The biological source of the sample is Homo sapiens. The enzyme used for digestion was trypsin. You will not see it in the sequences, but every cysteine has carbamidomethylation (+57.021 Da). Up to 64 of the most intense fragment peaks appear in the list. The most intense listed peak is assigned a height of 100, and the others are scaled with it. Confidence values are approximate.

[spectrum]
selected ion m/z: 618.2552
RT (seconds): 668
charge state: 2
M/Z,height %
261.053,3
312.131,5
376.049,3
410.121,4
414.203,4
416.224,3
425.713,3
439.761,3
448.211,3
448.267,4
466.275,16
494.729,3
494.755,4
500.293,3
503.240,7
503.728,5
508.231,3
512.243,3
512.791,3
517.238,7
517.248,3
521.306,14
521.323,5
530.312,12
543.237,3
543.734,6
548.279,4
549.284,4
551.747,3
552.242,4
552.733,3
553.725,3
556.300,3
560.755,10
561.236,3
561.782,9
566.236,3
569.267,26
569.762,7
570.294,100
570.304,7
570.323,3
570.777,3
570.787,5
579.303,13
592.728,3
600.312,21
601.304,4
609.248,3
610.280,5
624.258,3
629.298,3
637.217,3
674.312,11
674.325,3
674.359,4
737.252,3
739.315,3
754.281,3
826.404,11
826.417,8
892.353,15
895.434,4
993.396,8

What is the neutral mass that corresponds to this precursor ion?
1234.496 Da, calculated as (m/z − 1.00728) × 2.

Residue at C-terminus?
Arginine [R].

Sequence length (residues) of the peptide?
The peptide is 11 residues long.

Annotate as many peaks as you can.
- 416.224: y4
- 600.312: y6 +PS
- 826.404: y8 +PE
- 993.396: y9 +S[Phospho]
- 561.236: y10++ +Q
- 895.434: y9-H3PO4
- 448.211: y9-H3PO4++
- 512.243: y10-H3PO4++
- 312.131: b3-H3PO4
- 569.267: parent-H3PO4++
- 609.248: parent-H2O++

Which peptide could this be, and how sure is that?
1) NQS[Phospho]PEPSSGPR (secure, 99%)

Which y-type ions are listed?
y4, y6, y8, y9 and y10.

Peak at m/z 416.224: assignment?
m/z 416.224 is labelled y4, which refers to the last 4 residues (SGPR), charge 1+.

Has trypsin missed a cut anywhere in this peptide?
No, none.